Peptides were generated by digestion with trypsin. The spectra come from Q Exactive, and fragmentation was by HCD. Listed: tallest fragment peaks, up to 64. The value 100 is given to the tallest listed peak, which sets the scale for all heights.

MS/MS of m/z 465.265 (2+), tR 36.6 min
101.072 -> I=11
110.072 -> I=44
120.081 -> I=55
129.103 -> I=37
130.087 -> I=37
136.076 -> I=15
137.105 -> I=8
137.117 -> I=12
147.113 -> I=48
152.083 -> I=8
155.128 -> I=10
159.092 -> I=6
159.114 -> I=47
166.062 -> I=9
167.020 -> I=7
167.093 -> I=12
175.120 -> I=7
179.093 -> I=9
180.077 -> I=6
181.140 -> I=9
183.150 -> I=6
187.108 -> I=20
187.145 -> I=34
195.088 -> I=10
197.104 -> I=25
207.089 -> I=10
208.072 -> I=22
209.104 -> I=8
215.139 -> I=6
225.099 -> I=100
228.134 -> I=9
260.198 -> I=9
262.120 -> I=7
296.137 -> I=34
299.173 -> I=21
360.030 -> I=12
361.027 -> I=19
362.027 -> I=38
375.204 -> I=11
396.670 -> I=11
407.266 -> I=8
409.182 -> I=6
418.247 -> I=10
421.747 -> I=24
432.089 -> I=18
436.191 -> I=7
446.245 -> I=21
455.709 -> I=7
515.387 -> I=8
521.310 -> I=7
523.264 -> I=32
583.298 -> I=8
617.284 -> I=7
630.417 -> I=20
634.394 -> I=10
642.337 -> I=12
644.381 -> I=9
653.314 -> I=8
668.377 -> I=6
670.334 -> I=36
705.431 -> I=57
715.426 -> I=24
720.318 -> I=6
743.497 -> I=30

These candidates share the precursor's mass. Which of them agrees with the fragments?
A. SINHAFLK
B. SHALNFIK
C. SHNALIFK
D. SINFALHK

The answer is B.

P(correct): 99%
Marked peaks: imm H at 110.07; imm F at 120.08; y1-H2O at 129.10; y1-NH3 at 130.09; y1 at 147.11; a2 at 197.10; b2-H2O at 207.09; internal HA at 209.10; b2 at 225.10; internal LN at 228.13; y2 at 260.20; internal NF at 262.12; b3 at 296.14; internal ALN at 299.17; internal LNF at 375.20; y3 at 407.27; y7^2 at 421.75; y4 at 521.31; b5 at 523.26; y5 at 634.39; a6 at 642.34; b6 at 670.33; y6 at 705.43